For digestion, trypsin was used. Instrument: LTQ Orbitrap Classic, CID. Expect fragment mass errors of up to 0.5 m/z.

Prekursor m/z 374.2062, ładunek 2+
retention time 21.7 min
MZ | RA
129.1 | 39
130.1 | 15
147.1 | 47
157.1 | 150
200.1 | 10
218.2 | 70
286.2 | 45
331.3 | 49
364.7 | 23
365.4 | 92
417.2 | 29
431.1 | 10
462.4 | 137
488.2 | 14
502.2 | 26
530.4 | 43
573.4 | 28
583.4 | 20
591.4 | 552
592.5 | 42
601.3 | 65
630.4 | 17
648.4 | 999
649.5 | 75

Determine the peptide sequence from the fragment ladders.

The 2+ precursor at m/z 374.2062 corresponds to a neutral mass of 746.398 Da.

We read the y series from the C-terminus, starting from water plus a proton (19.018):
y1 147.1: +128.1 = K/Q
y2 218.2: +71.1 = A
y3 331.3: +113.1 = L/I
y4 462.4: +131.1 = M
y5 591.4: +129.0 = E
y6 648.4: +57.0 = G
Step from the final y ion to the whole peptide (MH+): 99.0 = V

Take a proton (1.007) as the start and read the b series from the N-terminus:
b(n) 157.1: +156.1 = a gap that could be R, or G + V
b(n) 286.2: +129.1 = E
b(n) 417.2: +131.0 = M
b(n) 530.4: +113.2 = L/I
b(n) 601.3: +70.9 = A
Delta mass, final b ion to full peptide (MH+ minus water): 128.1 = K/Q

The peptide assignment is VGEMIAK, for which the calculated mass is 746.400 Da. Note that the steps do not separate L from I or K from Q.

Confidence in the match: secure
Matched peaks:
  147.1 y1
  157.1 b2
  218.2 y2
  286.2 b3
  331.3 y3
  365.4 precursor-H2O^2
  417.2 b4
  462.4 y4
  502.2 a5
  530.4 b5
  583.4 b6-H2O
  591.4 y5
  592.5 y5 M+1
  601.3 b6
  630.4 y6-H2O
  648.4 y6
  649.5 y6 M+1